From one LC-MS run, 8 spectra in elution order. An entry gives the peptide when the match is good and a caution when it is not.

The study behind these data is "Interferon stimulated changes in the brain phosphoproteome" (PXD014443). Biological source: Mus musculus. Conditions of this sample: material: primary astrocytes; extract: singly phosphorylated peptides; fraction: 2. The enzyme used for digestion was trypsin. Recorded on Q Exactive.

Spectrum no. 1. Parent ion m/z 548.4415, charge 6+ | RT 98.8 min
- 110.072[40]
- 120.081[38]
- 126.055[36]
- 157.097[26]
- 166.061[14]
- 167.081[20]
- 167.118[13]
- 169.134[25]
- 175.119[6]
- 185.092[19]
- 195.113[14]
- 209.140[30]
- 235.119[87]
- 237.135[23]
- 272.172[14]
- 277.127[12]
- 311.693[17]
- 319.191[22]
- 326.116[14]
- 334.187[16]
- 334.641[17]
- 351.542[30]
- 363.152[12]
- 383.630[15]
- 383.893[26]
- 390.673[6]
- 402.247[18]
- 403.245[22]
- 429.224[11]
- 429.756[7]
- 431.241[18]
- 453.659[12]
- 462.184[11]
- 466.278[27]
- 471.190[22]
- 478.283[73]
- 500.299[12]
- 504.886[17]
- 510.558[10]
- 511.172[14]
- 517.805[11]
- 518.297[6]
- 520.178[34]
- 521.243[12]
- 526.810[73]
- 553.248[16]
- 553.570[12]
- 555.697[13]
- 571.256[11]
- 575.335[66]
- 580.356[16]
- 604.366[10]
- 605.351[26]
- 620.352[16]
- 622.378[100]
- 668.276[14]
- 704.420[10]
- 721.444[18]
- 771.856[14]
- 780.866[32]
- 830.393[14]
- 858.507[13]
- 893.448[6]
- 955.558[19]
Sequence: (itraq4)-S(ph)HSDNGTDAFK(itraq4)EVPSPVPPPHVPPRPR
Posterior probability: 0.30
Alternative assignments: (itraq4)-SHSDNGTDAFK(itraq4)EVPS(ph)PVPPPHVPPRPR, 0.25; (itraq4)-SHSDNGT(ph)DAFK(itraq4)EVPSPVPPPHVPPRPR, 0.20; (itraq4)-SHS(ph)DNGTDAFK(itraq4)EVPSPVPPPHVPPRPR, 0.15
Marked peaks, assuming the first:
imm. H	110.072
imm. F	120.081
int PS-CO	157.097
int PS-H2O	167.081
int PP-CO	167.118
y1	175.119
int PS	185.092
int PP	195.113
int HV-CO	209.140
int PH	235.119
int HV	237.135
y2	272.172
b4-H3PO4²⁺	277.127
y5²⁺	311.693
y8³⁺	319.191
b4²⁺	326.116
int PHV	334.187
y9³⁺	351.542
y10³⁺	383.893
int K(itraq4)E	402.247
int PPPH	429.224
y7²⁺	429.756
int PPHV	431.241
b7-NH3²⁺	453.659
y8²⁺	478.283
b8-NH3²⁺	511.172
y9-NH3²⁺	518.297
y9²⁺	526.810
y10²⁺	575.335
y5-NH3	605.351
int AFK(itraq4)E	620.352
y5	622.378
y6-NH3	704.420
y6	721.444
y7	858.507
y8	955.558

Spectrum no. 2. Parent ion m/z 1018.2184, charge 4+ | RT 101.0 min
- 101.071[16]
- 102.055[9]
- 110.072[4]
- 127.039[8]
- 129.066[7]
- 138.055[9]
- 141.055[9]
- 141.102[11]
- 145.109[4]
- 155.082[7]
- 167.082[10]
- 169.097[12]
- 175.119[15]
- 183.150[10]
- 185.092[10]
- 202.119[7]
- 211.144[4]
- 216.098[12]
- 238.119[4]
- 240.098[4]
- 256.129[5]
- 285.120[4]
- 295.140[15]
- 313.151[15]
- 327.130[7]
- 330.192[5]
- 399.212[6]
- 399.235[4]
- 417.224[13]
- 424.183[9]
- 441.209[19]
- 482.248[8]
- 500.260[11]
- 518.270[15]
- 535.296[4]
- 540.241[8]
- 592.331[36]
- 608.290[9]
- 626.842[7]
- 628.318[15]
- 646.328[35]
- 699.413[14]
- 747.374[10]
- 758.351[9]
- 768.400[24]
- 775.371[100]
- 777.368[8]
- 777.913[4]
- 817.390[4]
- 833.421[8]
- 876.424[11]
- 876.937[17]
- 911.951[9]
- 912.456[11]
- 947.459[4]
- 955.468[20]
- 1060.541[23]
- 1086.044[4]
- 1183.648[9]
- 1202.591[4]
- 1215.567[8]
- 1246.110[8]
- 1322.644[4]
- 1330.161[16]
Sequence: (itraq4)-ANSTQEPSQQPASSGAS(ph)PLSASEGPES(ph)PGSSRPSVAGLR
Posterior probability: 0.60
Alternative assignments: (itraq4)-ANSTQEPSQQPAS(ph)SGASPLSASEGPES(ph)PGSSRPSVAGLR, 0.15; (itraq4)-ANSTQEPSQQPASS(ph)GASPLSASEGPES(ph)PGSSRPSVAGLR, 0.15
Marked peaks, assuming the first:
imm. Q	101.071
imm. E	102.055
int GA	129.066
int PA-CO	141.102
whole tag	145.109
int GP	155.082
int PS-H2O	167.082
int PA	169.097
y1	175.119
int PL-CO	183.150
int PS	185.092
int PL	211.144
int SQ	216.098
int PAS-H2O	238.119
int PAS	256.129
int PSQ-H2O	295.140
int PSQ	313.151
b2	330.192
b3-H2O	399.212
y4-NH3	399.235
b3	417.224
int PSQQ	441.209
b4-H2O	500.260
b4	518.270
y11-NH3²⁺	535.296
y12²⁺	592.331
y13-H3PO4²⁺	626.842
b5-H2O	628.318
b5	646.328
y7	699.413
a6	747.374
b6-NH3	758.351
y16-H3PO4²⁺	768.400
b6	775.371
y16²⁺	817.390
y19-H3PO4²⁺	911.951
y19-H3PO4²⁺ iso1	912.456
y20-H3PO4²⁺	955.468
y22-H3PO4²⁺	1060.541
y12	1183.648
b10	1215.567

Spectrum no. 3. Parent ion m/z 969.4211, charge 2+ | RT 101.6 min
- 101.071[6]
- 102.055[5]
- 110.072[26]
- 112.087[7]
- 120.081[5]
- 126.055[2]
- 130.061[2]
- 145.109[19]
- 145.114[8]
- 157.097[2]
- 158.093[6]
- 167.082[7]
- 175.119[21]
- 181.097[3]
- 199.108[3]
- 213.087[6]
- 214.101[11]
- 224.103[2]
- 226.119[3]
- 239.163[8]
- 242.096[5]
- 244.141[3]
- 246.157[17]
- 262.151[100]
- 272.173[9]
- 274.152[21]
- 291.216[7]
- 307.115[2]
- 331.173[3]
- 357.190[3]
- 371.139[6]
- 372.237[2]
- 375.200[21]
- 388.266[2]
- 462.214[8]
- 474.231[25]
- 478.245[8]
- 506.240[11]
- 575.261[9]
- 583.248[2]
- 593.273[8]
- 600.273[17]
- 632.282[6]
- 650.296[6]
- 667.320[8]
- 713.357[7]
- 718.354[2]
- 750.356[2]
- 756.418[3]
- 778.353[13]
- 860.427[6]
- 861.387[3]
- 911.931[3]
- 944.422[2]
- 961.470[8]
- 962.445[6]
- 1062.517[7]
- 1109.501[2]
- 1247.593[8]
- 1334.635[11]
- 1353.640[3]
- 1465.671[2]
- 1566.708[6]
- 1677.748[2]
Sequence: (itraq4)-ETMSGQTTFLGS(ph)PDSR
Posterior probability: 0.99
Marked peaks:
imm. Q	101.071
imm. E	102.055
imm. R-NH3	112.087
imm. F	120.081
whole tag	145.109
y1-NH3	158.093
y1	175.119
int PD	213.087
y2-H2O	244.141
a1	246.157
y2	262.151
b1	274.152
b2-H2O	357.190
b2	375.200
y4	474.231
a3	478.245
b3	506.240
b4-H2O	575.261
b4	593.273
y6-H3PO4	600.273
b5-H2O	632.282
b5	650.296
y7-H3PO4	713.357
a6	750.356
b6	778.353
y8-H3PO4	860.427
b7-H2O	861.387
y9-H3PO4	961.470
b8-H2O	962.445
y10-H3PO4	1062.517
b9-H2O	1109.501
y12-H3PO4	1247.593
y13-H3PO4	1334.635
y14-H3PO4	1465.671

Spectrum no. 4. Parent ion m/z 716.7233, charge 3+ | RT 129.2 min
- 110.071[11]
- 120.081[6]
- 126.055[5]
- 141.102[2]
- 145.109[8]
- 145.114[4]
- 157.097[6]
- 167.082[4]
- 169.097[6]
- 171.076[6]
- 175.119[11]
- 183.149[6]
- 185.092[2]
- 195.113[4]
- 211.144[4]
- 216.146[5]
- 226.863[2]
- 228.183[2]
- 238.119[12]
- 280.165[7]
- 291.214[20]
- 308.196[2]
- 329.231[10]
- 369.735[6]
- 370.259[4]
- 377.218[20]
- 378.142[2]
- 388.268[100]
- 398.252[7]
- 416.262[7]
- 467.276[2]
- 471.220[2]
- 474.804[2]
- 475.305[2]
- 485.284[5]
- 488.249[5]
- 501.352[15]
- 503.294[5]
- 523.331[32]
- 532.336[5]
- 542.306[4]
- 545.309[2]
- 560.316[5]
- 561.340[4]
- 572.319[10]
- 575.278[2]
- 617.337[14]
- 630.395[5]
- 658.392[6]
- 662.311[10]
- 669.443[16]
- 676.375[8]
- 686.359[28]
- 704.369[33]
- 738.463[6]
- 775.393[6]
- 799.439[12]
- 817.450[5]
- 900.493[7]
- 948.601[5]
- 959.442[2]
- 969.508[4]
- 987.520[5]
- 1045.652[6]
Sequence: (itraq4)-ALSSGGSITSPPLS(ph)PALPK(itraq4)
Posterior probability: 0.99
Marked peaks:
int PA-CO	141.102
whole tag	145.109
int SP-CO	157.097
int SP-H2O	167.082
int PA	169.097
int PL-CO	183.149
int SP	185.092
int PP	195.113
int PL	211.144
b1	216.146
y1	291.214
int PPL	308.196
b2	329.231
y6-H3PO4²⁺	369.735
y2-H2O	370.259
int PLS(ph)	378.142
y2	388.268
b3-H2O	398.252
b3	416.262
y8-H3PO4²⁺	474.804
y8-H3PO4²⁺ iso1	475.305
b4-H2O	485.284
y3	501.352
b4	503.294
y9-H3PO4²⁺	523.331
b5-H2O	542.306
b5	560.316
y9²⁺	572.319
b6	617.337
y5	669.443
a7	676.375
b7-H2O	686.359
b7	704.369
y6-H3PO4	738.463
b8-H2O	799.439
b8	817.450
b9-H2O	900.493
y8-H3PO4	948.601
b10-H2O	987.520
y9-H3PO4	1045.652

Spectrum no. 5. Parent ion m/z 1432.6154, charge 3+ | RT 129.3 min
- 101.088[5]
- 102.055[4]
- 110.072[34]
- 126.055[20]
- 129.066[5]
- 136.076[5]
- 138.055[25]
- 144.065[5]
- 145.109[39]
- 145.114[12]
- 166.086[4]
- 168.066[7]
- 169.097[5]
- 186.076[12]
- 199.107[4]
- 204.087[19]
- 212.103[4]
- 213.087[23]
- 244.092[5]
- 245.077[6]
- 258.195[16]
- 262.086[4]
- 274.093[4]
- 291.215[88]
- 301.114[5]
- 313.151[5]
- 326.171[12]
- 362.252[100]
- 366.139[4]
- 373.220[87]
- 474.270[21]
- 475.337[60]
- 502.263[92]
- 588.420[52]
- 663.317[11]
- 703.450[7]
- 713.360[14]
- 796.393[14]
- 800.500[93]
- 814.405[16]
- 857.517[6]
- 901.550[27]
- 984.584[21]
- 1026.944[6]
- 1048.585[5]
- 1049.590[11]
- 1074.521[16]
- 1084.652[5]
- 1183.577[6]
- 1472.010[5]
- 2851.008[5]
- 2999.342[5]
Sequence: (itraq4)-IDEPNTPYHNM(ox)IGDDEDAYS(ph)DSEGNEVM(ox)TPDILAK(itraq4)
Posterior probability: 0.40
Alternative assignments: (itraq4)-IDEPNTPYHNM(ox)IGDDEDAYSDS(ph)EGNEVM(ox)TPDILAK(itraq4), 0.40; (itraq4)-IDEPNTPYHNM(ox)IGDDEDAY(ph)SDSEGNEVM(ox)TPDILAK(itraq4), 0.10
Marked peaks, assuming the first:
imm. E	102.055
imm. H	110.072
imm. Y	136.076
whole tag	145.109
int TP	199.107
int PN	212.103
int PD	213.087
int NE	244.092
int DE	245.077
b1	258.195
int NM(ox)	262.086
y1	291.215
int EGN	301.114
int PNT	313.151
int PDI	326.171
y2	362.252
b2	373.220
a3	474.270
y3	475.337
b3	502.263
y4	588.420
b10²⁺	663.317
y5	703.450
b5	713.360
b6-H2O	796.393
y6	800.500
b6	814.405
y7	901.550
y8-CH4SO	984.584
y8	1048.585
b8	1074.521

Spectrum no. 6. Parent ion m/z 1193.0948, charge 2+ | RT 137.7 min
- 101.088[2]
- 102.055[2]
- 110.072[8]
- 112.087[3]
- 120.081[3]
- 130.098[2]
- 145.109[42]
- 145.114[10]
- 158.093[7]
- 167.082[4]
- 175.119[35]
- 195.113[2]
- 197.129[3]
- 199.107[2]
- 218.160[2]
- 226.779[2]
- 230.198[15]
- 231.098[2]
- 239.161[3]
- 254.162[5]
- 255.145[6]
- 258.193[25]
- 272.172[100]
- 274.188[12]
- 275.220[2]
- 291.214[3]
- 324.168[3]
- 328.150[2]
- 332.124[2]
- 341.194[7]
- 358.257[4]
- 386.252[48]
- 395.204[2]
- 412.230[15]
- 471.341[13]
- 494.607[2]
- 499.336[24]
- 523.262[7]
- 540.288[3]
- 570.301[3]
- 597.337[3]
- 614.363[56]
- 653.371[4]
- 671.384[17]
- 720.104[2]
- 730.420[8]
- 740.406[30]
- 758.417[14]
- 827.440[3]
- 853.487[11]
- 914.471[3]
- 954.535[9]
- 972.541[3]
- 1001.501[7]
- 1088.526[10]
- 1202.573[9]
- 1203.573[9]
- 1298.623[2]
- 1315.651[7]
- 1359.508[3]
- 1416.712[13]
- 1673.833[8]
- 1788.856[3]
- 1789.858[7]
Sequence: (itraq4)-LQLDGSLTLNSSSSSLQAS(ph)PR
Posterior probability: 0.99
Marked peaks:
imm. R-NH3	112.087
whole tag	145.109
y1-NH3	158.093
y1	175.119
a1	230.198
y2-H2O	254.162
y2-NH3	255.145
b1	258.193
y2	272.172
y3-H3PO4	341.194
a2	358.257
b2	386.252
y4-H3PO4	412.230
a3	471.341
b3	499.336
y5-H3PO4	540.288
b4-NH3	597.337
b4	614.363
b5-H2O	653.371
b5	671.384
a6	730.420
b6-H2O	740.406
b6	758.417
y8-H3PO4	827.440
b7-H2O	853.487
y9-H3PO4	914.471
b8-H2O	954.535
b8	972.541
y10-H3PO4	1001.501
y11-H3PO4	1088.526
y12-H3PO4	1202.573
y12-H3PO4 iso1	1203.573
y13-H3PO4	1315.651
y14-H3PO4	1416.712
y17-H3PO4	1673.833
y18-H3PO4	1788.856
y18-H3PO4 iso1	1789.858

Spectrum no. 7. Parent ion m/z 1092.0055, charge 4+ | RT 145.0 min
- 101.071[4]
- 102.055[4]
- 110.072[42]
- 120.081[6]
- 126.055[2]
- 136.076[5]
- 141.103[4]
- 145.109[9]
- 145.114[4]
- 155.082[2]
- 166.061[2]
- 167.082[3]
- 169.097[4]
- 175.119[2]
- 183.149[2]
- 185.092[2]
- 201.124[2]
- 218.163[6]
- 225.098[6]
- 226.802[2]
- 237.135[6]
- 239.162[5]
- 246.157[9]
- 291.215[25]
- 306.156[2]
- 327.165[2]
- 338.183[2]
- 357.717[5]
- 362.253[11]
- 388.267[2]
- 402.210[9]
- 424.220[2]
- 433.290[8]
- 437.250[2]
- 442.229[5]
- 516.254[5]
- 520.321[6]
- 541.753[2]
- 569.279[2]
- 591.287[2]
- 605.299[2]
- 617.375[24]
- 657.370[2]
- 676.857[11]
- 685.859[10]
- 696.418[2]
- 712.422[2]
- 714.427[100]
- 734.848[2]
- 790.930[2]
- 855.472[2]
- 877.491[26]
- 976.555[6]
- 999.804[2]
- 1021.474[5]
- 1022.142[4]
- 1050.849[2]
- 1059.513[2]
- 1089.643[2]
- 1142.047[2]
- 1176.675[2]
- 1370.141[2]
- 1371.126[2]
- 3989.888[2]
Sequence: (itraq4)-TSSNAS(ph)TISGRLS(ph)PIMTEQDDLGDGDVHSLVYPPSAAK(itraq4)
Posterior probability: 0.35
Alternative assignments: (itraq4)-TSSNAST(ph)ISGRLS(ph)PIMTEQDDLGDGDVHSLVYPPSAAK(itraq4), 0.10; (itraq4)-TSSNASTIS(ph)GRLS(ph)PIMTEQDDLGDGDVHSLVYPPSAAK(itraq4), 0.10; (itraq4)-TSSNAS(ph)TIS(ph)GRLSPIMTEQDDLGDGDVHSLVYPPSAAK(itraq4), 0.05
Marked peaks, assuming the first:
imm. Q	101.071
imm. E	102.055
imm. H	110.072
imm. Y	136.076
whole tag	145.109
int PS-H2O	167.082
int PS	185.092
int IS	201.124
a1	218.163
int HS	225.098
int VH	237.135
b1	246.157
y1	291.215
int PSAA	327.165
int HSL	338.183
y6²⁺	357.717
y2	362.253
b3-H2O	402.210
int PPSAA	424.220
y3	433.290
int VHSL	437.250
b4-H2O	516.254
y4	520.321
b5	605.299
y5	617.375
y11²⁺	657.370
y6-H2O	696.418
y6	714.427
b13-H3PO4²⁺	734.848
y7	877.491
y8	976.555
y9	1089.643
y10	1176.675

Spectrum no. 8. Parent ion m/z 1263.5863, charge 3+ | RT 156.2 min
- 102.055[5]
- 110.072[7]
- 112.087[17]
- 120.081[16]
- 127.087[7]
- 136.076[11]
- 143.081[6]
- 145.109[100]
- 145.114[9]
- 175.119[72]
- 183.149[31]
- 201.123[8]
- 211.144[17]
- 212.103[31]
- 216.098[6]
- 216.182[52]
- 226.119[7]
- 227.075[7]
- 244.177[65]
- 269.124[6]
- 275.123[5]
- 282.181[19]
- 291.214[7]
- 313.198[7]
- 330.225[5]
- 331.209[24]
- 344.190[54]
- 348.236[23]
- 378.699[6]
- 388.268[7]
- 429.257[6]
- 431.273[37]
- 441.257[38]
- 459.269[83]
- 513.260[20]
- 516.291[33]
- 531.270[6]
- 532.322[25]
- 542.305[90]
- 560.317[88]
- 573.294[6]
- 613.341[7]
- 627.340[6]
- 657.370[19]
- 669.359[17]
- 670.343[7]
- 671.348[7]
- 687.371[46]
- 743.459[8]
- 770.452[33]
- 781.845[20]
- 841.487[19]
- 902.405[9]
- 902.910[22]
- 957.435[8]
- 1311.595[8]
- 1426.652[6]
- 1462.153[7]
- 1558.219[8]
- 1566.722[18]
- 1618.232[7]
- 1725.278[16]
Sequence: (itraq4)-VSQTPIAAGTGPNFSLSDLESSSYYSMS(ph)PGAMRR
Posterior probability: 0.75
Marked peaks:
imm. E	102.055
imm. R-NH3	112.087
imm. F	120.081
imm. Y	136.076
int AA	143.081
whole tag	145.109
y1	175.119
int PI-CO	183.149
int SL	201.123
int PI	211.144
int PN	212.103
int SQ	216.098
a1	216.182
int PGA	226.119
b1	244.177
int GPN	269.124
int PIA	282.181
b2-H2O	313.198
b2	331.209
y6²⁺	344.190
y7-H3PO4²⁺	378.699
a3	431.273
b3-H2O	441.257
b3	459.269
int PGAMR	513.260
a4	532.322
b4-H2O	542.305
b4	560.317
y5-NH3	573.294
b5	657.370
y6-NH3	670.343
y6	687.371
b6	770.452
b7	841.487
y16-H3PO4²⁺	902.405